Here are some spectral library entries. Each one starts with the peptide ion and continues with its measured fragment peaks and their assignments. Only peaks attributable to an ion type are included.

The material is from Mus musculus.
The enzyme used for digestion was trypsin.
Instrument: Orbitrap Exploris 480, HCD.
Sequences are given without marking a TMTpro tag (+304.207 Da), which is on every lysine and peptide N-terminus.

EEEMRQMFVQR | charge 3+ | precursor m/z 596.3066
120.082 42 imm(F)
158.093 18 y1-NH3
175.120 100 y1
286.153 23 y2-NH3
303.179 16 y2
305.217 15 tag ion
402.249 18 y3
434.260 18 b1
490.249 25 b5++
548.284 62 y8++
549.318 34 y4
563.303 21 b2
612.807 20 y9++
619.798 21 b7++
664.352 14 a3
677.328 23 y10++
680.359 41 y5
692.347 51 b3
693.332 35 b8++
808.423 37 y6
947.492 24 y7-NH3
1078.538 14 y8-NH3
1207.579 15 y9-NH3
1336.620 13 y10-NH3
Probability correct: 0.99